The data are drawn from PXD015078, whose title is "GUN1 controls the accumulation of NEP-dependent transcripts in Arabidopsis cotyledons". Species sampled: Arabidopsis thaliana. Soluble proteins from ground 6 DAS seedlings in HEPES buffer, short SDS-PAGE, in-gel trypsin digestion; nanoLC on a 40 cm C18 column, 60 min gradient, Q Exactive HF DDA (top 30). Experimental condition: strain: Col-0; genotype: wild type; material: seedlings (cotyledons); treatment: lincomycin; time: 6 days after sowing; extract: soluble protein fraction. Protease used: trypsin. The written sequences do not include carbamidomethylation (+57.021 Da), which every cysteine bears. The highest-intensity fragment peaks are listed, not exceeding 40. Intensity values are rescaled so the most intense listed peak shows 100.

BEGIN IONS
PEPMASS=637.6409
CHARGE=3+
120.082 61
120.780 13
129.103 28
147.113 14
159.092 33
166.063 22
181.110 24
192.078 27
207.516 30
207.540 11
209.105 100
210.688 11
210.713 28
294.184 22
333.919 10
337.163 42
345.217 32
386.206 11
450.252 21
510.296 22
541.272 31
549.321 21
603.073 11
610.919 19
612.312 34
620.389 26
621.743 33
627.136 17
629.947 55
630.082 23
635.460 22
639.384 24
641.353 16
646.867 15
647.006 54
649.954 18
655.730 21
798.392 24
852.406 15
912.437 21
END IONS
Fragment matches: immonium F 120.08, y1-H2O 129.10, y1 147.11, immonium W 159.09, a2 181.11, b2 209.11, b3 337.16, y3-H2O 386.21, b4 450.25, y4 541.27, b5 549.32, y5 612.31, y6 798.39, b8 852.41, y7 912.44
Possible sequences:
1. AHQLVMDGFNWAHEQK: confident, 99%
PTMs: none
Molecular formula: C85H123N25O24S
Calculated monoisotopic mass: 1909.8894 Da
Share of listed intensity explained: 45%
Bond coverage: 10 of 15
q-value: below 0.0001
Neutral mass: 1909.901 Da
Order taken from the database: A1-H2, M6-G8, H13-Q15